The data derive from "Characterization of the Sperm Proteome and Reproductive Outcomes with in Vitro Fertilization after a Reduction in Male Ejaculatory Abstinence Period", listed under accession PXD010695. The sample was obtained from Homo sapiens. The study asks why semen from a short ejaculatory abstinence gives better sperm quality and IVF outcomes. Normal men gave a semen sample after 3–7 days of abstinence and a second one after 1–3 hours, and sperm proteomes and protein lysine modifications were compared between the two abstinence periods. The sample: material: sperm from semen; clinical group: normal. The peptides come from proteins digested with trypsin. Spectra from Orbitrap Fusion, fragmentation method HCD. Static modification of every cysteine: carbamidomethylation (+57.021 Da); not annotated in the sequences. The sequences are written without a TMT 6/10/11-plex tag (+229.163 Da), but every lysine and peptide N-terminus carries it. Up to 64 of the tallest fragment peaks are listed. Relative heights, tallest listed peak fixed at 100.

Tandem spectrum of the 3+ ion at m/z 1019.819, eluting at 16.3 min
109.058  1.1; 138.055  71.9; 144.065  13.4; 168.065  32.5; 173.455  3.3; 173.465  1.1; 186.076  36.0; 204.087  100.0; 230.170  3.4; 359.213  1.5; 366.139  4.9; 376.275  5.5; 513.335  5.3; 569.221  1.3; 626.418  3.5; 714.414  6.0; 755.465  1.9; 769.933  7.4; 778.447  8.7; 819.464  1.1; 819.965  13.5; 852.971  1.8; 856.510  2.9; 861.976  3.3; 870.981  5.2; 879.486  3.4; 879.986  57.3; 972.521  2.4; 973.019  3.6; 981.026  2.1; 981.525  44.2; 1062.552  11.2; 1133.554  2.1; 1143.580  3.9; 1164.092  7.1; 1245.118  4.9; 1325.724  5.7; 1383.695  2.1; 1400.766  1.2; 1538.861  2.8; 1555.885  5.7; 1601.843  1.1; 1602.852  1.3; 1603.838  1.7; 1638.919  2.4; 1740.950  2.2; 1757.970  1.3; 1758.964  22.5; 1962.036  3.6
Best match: ENN[+1501.5553]LTELHK, strong, 90%
Modified residues: an N-glycan of composition HexNAc5Hex3 on N3
Cleavages seen: 6 of 8
Neutral mass: 3056.435 Da
Order not fixed by the main ion series: N2-L4
Fragment annotation: y1 +K = 376.275, y2 +H = 513.335, y3 +L = 626.418, y4 +E = 755.465, y5 +T = 856.510, b1 +E = 359.213, HexNAc fragment = 138.055, HexNAc fragment = 144.065, HexNAc-2H2O = 168.065, HexNAc-H2O = 186.076, HexNAc = 204.087, HexHexNAc = 366.139, Y0 2+ = 778.447, Y1 2+ = 879.986, Y2 2+ = 981.525, Y3 2+ = 1062.552, Y4 2+ = 1143.580, Y0 = 1555.885, Y1 = 1758.964, Y2 = 1962.036, cleaved tag = 230.170